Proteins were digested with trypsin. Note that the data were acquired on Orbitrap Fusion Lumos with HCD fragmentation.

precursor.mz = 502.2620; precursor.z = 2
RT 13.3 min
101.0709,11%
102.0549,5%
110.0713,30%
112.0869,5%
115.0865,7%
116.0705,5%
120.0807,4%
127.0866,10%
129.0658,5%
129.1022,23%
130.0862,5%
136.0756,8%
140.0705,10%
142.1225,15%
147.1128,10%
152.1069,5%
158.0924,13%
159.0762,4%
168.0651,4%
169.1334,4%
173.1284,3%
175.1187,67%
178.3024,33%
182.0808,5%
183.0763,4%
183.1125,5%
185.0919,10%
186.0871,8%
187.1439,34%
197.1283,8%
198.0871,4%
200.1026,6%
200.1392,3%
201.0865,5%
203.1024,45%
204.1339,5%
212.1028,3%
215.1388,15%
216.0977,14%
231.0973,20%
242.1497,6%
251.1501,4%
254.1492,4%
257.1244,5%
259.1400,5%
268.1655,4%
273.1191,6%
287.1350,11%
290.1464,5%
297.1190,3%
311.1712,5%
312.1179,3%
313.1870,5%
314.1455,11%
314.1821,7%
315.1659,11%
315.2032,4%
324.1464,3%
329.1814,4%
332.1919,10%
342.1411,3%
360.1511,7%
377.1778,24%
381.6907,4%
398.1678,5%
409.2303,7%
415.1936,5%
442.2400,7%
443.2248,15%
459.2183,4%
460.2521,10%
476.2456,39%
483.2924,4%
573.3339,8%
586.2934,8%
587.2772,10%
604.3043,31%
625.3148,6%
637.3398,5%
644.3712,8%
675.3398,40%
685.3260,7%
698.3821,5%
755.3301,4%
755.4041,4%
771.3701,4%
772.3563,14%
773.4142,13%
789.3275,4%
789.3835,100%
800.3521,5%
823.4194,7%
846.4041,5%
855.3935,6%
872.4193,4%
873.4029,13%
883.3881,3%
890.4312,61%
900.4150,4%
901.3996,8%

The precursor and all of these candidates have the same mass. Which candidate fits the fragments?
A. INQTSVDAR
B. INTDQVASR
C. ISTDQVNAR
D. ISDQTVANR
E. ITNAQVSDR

Best fit: E

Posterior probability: 99%
What each peak is:
101.0709	Imm-Q
112.0869	Imm-R-NH3
158.0924	y1-NH3
175.1187	y1
186.0871	internal NA
187.1439	a2
197.1283	b2-H2O
198.0871	internal TN-H2O
200.1026	internal AQ
215.1388	b2
216.0977	internal TN
273.1191	y2-NH3
287.1350	internal TNA
290.1464	y2
311.1712	b3-H2O
314.1455	internal NAQ
315.1659	internal QVS
329.1814	b3
360.1511	y3-NH3
377.1778	y3
415.1936	internal TNAQ
459.2183	y4-NH3
476.2456	y4
586.2934	y5-H2O
587.2772	y5-NH3
604.3043	y5
675.3398	y6
771.3701	y7-H2O
772.3563	y7-NH3
789.3835	y7
872.4193	y8-H2O
873.4029	y8-NH3
890.4312	y8
Likely co-fragmented peptide: TEEAIQQGK [z=2] - y1 147.1128, y2 204.1339, b2 231.0973, y3 332.1919, y4 460.2521, y5 573.3339, y6 644.3712, y7 773.4142